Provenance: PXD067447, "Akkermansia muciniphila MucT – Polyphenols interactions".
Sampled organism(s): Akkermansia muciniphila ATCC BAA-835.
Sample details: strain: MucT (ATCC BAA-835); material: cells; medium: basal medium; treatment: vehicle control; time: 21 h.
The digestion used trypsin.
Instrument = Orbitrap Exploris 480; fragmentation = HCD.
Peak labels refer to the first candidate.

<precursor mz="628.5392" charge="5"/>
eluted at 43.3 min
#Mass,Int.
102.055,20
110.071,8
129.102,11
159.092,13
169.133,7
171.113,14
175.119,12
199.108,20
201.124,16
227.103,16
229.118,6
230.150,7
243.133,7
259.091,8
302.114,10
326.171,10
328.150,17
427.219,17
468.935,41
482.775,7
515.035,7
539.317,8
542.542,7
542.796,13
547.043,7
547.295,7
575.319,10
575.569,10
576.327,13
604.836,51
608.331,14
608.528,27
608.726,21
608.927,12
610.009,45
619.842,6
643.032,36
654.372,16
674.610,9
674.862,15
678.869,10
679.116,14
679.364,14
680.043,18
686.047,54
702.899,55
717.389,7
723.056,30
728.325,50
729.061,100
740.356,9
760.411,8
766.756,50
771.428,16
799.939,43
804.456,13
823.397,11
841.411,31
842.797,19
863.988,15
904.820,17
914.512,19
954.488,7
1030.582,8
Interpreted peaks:
y1	175.12
y8++	482.78
y9++	539.32
y10++	604.84
y11++	654.37
y12++	702.90
y12+++	468.94
y13++	771.43
y14++	799.94
y15++	863.99
y15+++	576.33
y16++	914.51
y16+++	610.01
y17+++	643.03
y18+++	686.05
y19+++	729.06
y20+++	766.76
y21+++	804.46
y22+++	842.80
y23+++	904.82
y26^5	608.33
b2	199.11
b3	328.15
b4	427.22
b6	728.33
b7	841.41
b8	954.49
b7-H2O	823.40
a2	171.11
int(VT)	201.12
int(PE)	227.10
int(EV)	229.12
int(TK)	230.15
int(LE)	243.13
int(EE)	259.09
int(WD)	302.11
int(PEV)	326.17
Imm-E	102.06
Imm-H	110.07
Imm-W	159.09
y26^5 13C	608.53
y26^5 13C2	608.73
y26^5 13C3	608.93
Assignment: TPEVWDILEEVTKGHPVMLNRAPTLHR
Confidence: firm
Formula: C140H224N40O40S
Mass error: +4.8 ppm
Explained intensity: 81%
Backbone bonds with an ion: 20 of 26
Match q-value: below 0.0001
From protein: DNA-directed RNA polymerase subunit beta' (rpoC, B2UQY1)
Protein positions: 409-435
Protein's organism: Akkermansia muciniphila